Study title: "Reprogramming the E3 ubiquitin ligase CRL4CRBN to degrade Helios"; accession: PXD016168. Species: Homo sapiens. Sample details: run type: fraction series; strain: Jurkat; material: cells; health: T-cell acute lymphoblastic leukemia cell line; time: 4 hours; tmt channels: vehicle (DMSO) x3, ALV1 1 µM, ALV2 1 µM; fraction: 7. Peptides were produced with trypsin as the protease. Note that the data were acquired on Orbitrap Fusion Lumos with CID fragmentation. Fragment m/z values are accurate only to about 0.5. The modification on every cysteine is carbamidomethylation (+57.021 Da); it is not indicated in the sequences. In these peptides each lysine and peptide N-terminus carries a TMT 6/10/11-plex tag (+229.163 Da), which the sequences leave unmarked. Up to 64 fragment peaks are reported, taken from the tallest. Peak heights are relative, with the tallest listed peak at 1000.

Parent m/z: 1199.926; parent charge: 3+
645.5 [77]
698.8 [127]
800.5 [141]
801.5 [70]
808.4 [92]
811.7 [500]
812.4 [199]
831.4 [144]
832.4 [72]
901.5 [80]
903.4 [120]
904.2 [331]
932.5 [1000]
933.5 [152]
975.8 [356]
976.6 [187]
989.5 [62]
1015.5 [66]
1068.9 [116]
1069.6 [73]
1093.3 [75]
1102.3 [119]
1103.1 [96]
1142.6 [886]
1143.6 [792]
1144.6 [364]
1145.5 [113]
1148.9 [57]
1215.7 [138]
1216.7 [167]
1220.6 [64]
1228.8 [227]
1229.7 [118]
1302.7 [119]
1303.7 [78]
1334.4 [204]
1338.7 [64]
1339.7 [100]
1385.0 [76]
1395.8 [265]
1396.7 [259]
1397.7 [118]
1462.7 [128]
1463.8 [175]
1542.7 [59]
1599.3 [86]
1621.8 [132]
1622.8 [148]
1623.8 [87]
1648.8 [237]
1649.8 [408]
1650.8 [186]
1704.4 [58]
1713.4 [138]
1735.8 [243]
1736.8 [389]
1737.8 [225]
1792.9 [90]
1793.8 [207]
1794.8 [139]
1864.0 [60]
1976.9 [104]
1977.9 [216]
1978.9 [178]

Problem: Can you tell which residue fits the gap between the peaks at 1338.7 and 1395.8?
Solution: The gap is 57.1, which matches glycine (G), residue mass 57.0.

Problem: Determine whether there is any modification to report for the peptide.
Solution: No modifications to list.

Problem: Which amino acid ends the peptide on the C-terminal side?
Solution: Arginine, symbol R.

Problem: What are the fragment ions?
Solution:
- y8, 932.5
- y10, 1142.6
- y10 M+1, 1143.6
- y15++, 811.7
- y19++, 975.8
- y13, 1395.8
- y13 M+1, 1396.7
- b14, 1735.8
- b13, 1648.8
- b22++, 1228.8
- y8 M+1, 933.5
- y15 M+1, 1622.8
- y7, 831.4
- b6, 800.5
- b10, 1215.7
- y15, 1621.8
- b12, 1462.7
- y17++, 903.4
- b19++, 1102.3
- b11, 1302.7
- y20++, 1068.9
- b17, 1976.9
- b15, 1792.9
- b7, 901.5
- b11 M+1, 1303.7
- y5, 645.5
- b19-H2O++, 1093.3
- y7 M+1, 832.4
- b6 M+1, 801.5
- b8, 1015.5
- y12, 1338.7
- y21++, 1148.9

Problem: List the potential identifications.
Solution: TPTATVTNEASCWSGPSPEGPVPLTGEELDLR [0.99]

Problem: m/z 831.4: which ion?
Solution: The ion at m/z 831.4 is y7, corresponding to the last 7 residues (GEELDLR), charge 1+.

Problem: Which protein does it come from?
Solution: GEM-interacting protein (GMIP, Q9P107), residues 55 to 86.

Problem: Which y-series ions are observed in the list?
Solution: y5, y7, y8, y10, y12, y13, y15, y17, y19, y20 and y21.